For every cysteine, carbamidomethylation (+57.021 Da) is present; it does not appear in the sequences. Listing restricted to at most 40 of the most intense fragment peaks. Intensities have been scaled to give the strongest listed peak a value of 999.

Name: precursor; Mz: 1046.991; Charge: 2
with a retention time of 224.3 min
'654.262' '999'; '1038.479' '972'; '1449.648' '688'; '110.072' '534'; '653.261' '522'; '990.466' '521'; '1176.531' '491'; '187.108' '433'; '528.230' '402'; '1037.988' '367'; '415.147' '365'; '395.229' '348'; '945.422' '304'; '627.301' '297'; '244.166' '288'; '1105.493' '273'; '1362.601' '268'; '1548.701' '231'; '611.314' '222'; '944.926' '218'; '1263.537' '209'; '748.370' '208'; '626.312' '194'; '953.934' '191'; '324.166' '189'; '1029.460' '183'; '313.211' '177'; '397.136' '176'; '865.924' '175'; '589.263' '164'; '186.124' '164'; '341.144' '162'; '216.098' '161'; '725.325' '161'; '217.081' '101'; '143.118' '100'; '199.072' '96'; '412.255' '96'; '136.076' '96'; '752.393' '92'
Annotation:
- y2 +PA, 187.11
- y3 +H, 324.17
- y6 +SSI, 611.31
- y7 +H, 748.37
- y10 +GGQ, 990.47
- y11 +D, 1105.49
- y12 +A, 1176.53
- y13 +W, 1362.60
- y14 +S, 1449.65
- y14++, 725.33
- y15 +V, 1548.70
- b2 +QS, 216.10
- b18++, 953.93
- b2-NH3, 199.07
- b4-NH3, 415.15
- b5-NH3, 528.23
- b6-H2O, 626.31
- b6-NH3, 627.30
- b18-H2O++, 944.93
- b18-NH3++, 945.42
- p-H2O++, 1037.99
- p-NH3++, 1038.48
- int(SE), 217.08
- imm. H, 110.07
Candidate peptides:
  QSSELVSWADGGQHSSIHPA - 99%
PTMs: none
Molecular formula: C89H133N27O32
Monoisotopic mass: 2091.9610 Da
Bond coverage: 11 of 19
From protein: Nucleoside diphosphate kinase, mitochondrial (NME4, O00746)
Location: 168-187
Taxon: Homo sapiens

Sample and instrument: The specimen is from Homo sapiens. Experimental condition: extract: multidrug inhibitor bead kinase enrichment; method: 2 m monolithic silica-C18 column, Q Exactive. Peptides were fragmented with HCD.